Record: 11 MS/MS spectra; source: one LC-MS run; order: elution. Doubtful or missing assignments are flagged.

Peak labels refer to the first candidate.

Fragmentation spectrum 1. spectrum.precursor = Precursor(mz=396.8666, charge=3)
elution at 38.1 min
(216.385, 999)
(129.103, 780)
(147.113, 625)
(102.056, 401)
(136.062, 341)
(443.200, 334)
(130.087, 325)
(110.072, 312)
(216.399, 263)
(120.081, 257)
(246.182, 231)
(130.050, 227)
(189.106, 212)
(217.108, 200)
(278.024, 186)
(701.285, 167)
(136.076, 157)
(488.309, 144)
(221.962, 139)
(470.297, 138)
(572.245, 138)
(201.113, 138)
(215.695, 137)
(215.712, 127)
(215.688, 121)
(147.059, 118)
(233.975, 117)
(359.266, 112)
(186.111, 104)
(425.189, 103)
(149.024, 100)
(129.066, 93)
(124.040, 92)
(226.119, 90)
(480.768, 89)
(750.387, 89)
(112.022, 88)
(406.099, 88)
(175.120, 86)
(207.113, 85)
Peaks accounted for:
| m/z | ion |
|---|---|
| 129.103 | y1-H2O |
| 147.113 | y1 |
| 102.056 | imm E |
| 443.200 | b5 |
| 130.087 | y1-NH3 |
| 246.182 | y2 |
| 701.285 | b7 |
| 488.309 | y4 |
| 470.297 | y4-H2O |
| 572.245 | b6 |
| 359.266 | y3 |
| 425.189 | b5-H2O |
Sequences that fit:
1) GGRGDEEELVK (confidence 99%)
Monoisotopic mass: 1187.5782 Da | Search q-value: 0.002 | Source protein: Oxygen-evolving enhancer protein 1-1, chloroplastic (PSBO1, P23321) | Order not shown by the fragments: G1-D5

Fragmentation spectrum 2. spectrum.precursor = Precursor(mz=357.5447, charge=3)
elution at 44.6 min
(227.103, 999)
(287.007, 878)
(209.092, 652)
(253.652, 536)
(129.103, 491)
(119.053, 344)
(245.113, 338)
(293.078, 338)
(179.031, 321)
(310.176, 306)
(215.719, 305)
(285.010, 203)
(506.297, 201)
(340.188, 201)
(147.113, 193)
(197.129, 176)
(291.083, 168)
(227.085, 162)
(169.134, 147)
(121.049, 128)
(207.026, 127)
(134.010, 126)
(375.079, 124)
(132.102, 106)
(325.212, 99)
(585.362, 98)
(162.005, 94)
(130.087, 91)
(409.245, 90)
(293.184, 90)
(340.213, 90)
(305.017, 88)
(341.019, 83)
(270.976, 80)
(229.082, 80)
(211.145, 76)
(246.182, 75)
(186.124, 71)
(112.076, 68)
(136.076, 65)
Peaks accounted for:
| m/z | ion |
|---|---|
| 129.103 | y1-H2O |
| 147.113 | y1 |
| 585.362 | y5 |
| 130.087 | y1-NH3 |
| 293.184 | y5(2+) |
| 246.182 | y2 |
| 186.124 | b2 |
Sequences that fit:
1) GKNVSPIEVK (confidence 75%)

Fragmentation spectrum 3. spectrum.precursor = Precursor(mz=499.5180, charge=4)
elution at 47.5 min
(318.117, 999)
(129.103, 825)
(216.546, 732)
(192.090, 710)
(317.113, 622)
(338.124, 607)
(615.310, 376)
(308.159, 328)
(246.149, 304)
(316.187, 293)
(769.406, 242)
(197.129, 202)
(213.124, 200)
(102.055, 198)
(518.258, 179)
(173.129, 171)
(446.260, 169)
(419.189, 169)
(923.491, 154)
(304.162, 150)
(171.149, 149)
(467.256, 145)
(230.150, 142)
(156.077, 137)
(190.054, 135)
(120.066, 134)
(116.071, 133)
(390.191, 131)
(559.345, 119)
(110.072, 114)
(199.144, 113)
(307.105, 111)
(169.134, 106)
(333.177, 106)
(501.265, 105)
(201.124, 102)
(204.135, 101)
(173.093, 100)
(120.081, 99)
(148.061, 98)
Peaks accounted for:
| m/z | ion |
|---|---|
| 615.310 | y5 |
| 308.159 | y5(2+) |
| 769.406 | y14(2+) |
| 102.055 | imm E |
| 518.258 | y4 |
| 419.189 | y3 |
| 304.162 | y2 |
| 201.124 | a2 |
| 148.061 | y1 |
Sequences that fit:
1) LDTKPVSRPVASEPVDRE (confidence 90%)
Monoisotopic mass: 1994.0433 Da | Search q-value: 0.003 | Order not shown by the fragments: L1-K4, P5-E13

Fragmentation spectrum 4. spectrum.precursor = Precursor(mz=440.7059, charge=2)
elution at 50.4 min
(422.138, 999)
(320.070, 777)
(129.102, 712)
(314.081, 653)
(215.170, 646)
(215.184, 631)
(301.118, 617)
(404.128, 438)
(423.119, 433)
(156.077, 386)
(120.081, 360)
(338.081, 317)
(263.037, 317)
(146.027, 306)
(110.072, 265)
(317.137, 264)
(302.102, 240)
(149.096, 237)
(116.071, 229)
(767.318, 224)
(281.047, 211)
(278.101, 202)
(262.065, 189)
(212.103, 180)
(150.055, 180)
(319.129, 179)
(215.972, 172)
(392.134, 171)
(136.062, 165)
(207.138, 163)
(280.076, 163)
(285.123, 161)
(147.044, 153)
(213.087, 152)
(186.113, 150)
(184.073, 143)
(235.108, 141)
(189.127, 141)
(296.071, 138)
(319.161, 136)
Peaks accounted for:
| m/z | ion |
|---|---|
| 120.081 | imm F |
| 767.318 | y7 |
| 319.161 | y3 |
Sequences that fit:
1) LGFDEGKD (confidence 40%)

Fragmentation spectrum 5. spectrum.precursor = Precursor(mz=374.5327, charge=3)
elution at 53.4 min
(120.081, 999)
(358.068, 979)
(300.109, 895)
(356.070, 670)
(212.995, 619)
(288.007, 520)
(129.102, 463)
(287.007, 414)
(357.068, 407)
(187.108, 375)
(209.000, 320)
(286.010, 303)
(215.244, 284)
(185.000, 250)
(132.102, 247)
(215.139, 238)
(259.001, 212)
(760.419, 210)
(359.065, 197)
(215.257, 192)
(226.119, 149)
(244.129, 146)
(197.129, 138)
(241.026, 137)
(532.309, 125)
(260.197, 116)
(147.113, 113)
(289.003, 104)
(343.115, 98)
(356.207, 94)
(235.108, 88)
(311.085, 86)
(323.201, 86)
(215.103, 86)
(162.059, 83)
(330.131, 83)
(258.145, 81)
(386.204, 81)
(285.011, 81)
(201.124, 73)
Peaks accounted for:
| m/z | ion |
|---|---|
| 120.081 | imm F |
| 129.102 | y1-H2O |
| 760.419 | y6 |
| 532.309 | y4 |
| 147.113 | y1 |
| 235.108 | a2 |
| 323.201 | y5(2+) |
| 258.145 | y2-NH3 |
| 386.204 | y3-H2O |
Sequences that fit:
1) FDVDIKEQK (confidence 90%)
Monoisotopic mass: 1120.5764 Da | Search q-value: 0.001 | Order not shown by the fragments: F1-V3, K6-Q8

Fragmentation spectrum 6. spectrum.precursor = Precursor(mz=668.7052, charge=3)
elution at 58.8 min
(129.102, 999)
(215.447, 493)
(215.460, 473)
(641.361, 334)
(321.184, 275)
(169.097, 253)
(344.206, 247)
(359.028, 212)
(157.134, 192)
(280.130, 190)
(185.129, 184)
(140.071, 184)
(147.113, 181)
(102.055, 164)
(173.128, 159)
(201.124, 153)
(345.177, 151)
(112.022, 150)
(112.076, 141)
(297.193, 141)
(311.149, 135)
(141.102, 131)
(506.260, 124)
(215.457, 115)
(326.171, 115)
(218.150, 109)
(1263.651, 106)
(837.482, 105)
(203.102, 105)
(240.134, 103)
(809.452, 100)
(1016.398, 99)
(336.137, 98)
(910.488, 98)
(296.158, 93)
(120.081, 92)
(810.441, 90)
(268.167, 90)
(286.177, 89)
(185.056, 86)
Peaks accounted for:
| m/z | ion |
|---|---|
| 641.361 | y7 |
| 321.184 | y7(2+) |
| 157.134 | a2 |
| 185.129 | b2 |
| 102.055 | imm E |
| 345.177 | y4 |
| 297.193 | internal PAK |
| 326.171 | internal PVE |
| 1263.651 | y13 |
| 240.134 | internal APA |
| 809.452 | y9 |
| 910.488 | y18(2+) |
| 810.441 | y16(2+) |
| 268.167 | b3-H2O |
| 286.177 | b3 |
Sequences that fit:
1) ALTVVEKPVEEPAPAKPASA (confidence 90%)
Monoisotopic mass: 2003.0939 Da | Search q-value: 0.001 | Order not shown by the fragments: A1-L2, V5-K7, P8-E11, P12-A13, P14-K16, P17-A20

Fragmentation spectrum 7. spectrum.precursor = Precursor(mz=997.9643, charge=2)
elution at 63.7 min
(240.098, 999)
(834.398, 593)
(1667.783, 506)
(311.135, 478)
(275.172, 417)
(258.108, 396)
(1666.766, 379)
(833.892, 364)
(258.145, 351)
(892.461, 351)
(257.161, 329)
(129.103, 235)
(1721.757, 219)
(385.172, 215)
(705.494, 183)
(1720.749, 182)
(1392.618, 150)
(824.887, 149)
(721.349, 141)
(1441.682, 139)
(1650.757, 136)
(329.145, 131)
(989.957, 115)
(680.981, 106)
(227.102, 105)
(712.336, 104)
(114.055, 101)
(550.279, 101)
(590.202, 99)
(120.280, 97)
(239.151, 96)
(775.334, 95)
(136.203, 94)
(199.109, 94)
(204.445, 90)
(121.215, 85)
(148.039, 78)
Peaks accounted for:
| m/z | ion |
|---|---|
| 240.098 | b3-H2O |
| 834.398 | y14(2+) iso1 |
| 1667.783 | y14 iso1 |
| 311.135 | b4-H2O |
| 275.172 | y2 |
| 258.108 | b3 |
| 1666.766 | y14 |
| 833.892 | y14(2+) |
| 258.145 | y2-NH3 |
| 892.461 | y7 |
| 257.161 | y2-H2O |
| 129.103 | y1-H2O |
| 1721.757 | b16 iso1 |
| 385.172 | internal SAPE |
| 1720.749 | b16 |
| 824.887 | y14-H2O(2+) |
| 329.145 | b4 |
| 227.102 | internal PE |
| 712.336 | y12-NH3(2+) |
| 114.055 | b1 |
| 199.109 | internal PE-CO |
Sequences that fit:
1) [+42.0106]-AGSAPEGTQFDARQFDQK (confidence 40%)

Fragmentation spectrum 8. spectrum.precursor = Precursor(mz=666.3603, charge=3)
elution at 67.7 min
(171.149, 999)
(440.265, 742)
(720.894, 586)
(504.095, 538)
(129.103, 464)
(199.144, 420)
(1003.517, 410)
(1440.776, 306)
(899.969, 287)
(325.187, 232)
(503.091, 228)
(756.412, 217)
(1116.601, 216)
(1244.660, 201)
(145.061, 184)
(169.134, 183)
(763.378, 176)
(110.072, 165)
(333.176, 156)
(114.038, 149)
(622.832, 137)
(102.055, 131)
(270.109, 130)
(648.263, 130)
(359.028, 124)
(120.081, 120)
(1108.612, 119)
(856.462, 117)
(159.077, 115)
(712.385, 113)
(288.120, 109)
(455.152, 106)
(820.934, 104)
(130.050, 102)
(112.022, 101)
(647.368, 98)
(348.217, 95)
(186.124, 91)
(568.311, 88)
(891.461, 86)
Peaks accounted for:
| m/z | ion |
|---|---|
| 171.149 | a2 |
| 720.894 | y14(2+) |
| 199.144 | b2 |
| 1003.517 | y10 |
| 1440.776 | y14 |
| 899.969 | y18(2+) |
| 325.187 | internal PVQ |
| 756.412 | y15(2+) |
| 1116.601 | y11 |
| 1244.660 | y12 |
| 145.061 | internal GS |
| 333.176 | y3 |
| 622.832 | y12(2+) |
| 102.055 | imm E |
| 270.109 | internal GTQ[+0.9840]-H2O |
| 159.077 | internal GT |
| 712.385 | y14-NH3(2+) |
| 288.120 | internal GTQ[+0.9840] |
| 820.934 | y16(2+) |
| 130.050 | y1-H2O |
| 186.124 | internal GK |
| 891.461 | y18-NH3(2+) |
Sequences that fit:
1) VVGTQ[+0.9840]APVQLGSLRAADGKE (confidence 90%)
Monoisotopic mass: 1996.0589 Da | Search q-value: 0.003 | Source protein: GDP-mannose 3,5-epimerase (At5g28840, Q93VR3) | Order not shown by the fragments: G3-T4, P7-V8, G11-D17, G18-E20

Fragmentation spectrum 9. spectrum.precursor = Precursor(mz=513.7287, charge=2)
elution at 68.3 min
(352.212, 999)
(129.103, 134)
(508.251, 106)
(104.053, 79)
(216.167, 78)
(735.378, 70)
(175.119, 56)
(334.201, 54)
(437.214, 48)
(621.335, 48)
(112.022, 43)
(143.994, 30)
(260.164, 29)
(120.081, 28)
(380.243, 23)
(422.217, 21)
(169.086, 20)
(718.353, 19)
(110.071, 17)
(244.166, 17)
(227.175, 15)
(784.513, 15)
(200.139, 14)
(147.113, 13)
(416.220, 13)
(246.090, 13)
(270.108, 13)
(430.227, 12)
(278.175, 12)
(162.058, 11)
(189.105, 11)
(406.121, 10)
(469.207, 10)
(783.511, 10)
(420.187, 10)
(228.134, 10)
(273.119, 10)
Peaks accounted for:
| m/z | ion |
|---|---|
| 508.251 | y4 |
| 104.053 | imm M |
| 735.378 | y6 |
| 175.119 | y1 |
| 437.214 | y3 |
| 621.335 | y5 |
| 120.081 | imm F |
| 718.353 | y6-NH3 |
| 406.121 | b4 |
| 420.187 | y3-NH3 |
| 273.119 | y2-NH3 |
Sequences that fit:
1) CGMNLAFDR (confidence 90%)

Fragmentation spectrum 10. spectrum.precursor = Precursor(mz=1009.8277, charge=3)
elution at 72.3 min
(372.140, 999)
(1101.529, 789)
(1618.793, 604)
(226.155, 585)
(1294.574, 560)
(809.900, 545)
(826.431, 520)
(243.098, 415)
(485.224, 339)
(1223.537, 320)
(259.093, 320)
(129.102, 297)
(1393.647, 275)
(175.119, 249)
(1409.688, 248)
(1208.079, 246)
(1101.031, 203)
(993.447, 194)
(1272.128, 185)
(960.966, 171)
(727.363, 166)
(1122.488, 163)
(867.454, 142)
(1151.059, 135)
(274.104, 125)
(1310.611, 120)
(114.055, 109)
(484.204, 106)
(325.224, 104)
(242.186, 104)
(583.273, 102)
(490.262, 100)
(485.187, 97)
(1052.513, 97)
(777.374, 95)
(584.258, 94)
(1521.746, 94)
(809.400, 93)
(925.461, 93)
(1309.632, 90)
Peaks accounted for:
| m/z | ion |
|---|---|
| 1618.793 | y15 |
| 1294.574 | y12 |
| 809.900 | y15(2+) |
| 1223.537 | y11 |
| 1393.647 | y13 |
| 175.119 | y1 |
| 1409.688 | b12 |
| 1101.031 | y20(2+) |
| 993.447 | y9 |
| 1122.488 | y10 |
| 867.454 | b15(2+) |
| 1310.611 | b11 |
| 484.204 | internal PEQE |
| 325.224 | internal VPK |
| 583.273 | internal PEQEV |
| 490.262 | y4 |
| 1052.513 | y19(2+) |
| 777.374 | y7 |
| 1521.746 | y14 |
Sequences that fit:
1) [+43.0058]-AEEIKNVPEQEVPKVATEESSAEVTDR (confidence 50%)
2) AEEIK[+43.0058]NVPEQEVPKVATEESSAEVTDR (confidence 15%)

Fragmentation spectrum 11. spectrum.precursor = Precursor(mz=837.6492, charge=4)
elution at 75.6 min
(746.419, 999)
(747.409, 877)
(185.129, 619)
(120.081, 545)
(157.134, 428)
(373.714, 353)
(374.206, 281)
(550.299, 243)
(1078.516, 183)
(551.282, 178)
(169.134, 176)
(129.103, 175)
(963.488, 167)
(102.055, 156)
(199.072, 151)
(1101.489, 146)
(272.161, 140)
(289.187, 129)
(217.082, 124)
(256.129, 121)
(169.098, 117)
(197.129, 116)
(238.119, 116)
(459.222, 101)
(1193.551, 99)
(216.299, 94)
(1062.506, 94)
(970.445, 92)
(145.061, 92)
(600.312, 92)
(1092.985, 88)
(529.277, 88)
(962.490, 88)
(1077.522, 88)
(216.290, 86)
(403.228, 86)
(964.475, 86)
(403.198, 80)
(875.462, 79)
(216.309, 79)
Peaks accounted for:
| m/z | ion |
|---|---|
| 746.419 | y7 |
| 185.129 | b2 |
| 120.081 | imm F |
| 157.134 | a2 |
| 373.714 | y7(2+) |
| 550.299 | y5 |
| 169.134 | internal PV-CO |
| 129.103 | y1-H2O |
| 102.055 | imm E |
| 199.072 | internal SE-H2O |
| 272.161 | b3 |
| 289.187 | y3 |
| 217.082 | internal SE |
| 256.129 | internal ASP |
| 169.098 | internal PA |
| 197.129 | internal PV |
| 238.119 | internal ASP-H2O |
| 1193.551 | b23(2+) |
| 1062.506 | b21(2+) |
| 145.061 | internal SG |
| 600.312 | internal PVFNAA |
| 529.277 | internal PVFNA |
| 962.490 | y9 |
| 1077.522 | y10 |
| 403.228 | y4 |
| 403.198 | internal SPAF |
| 875.462 | y8 |
Sequences that fit:
1) LASPAFSEASKKAQEAM[+15.9949]Q[+0.9840]SSGFDSEPVFNAAK (confidence 40%)
2) LASPAFSEASKKAQ[+0.9840]EAM[+15.9949]QSSGFDSEPVFNAAK (confidence 35%)

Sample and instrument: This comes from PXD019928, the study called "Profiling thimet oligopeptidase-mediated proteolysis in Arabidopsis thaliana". Organism of origin: Arabidopsis thaliana. Enzymatic digestion was performed using trypsin. Analysis was carried out on Q Exactive HF-X.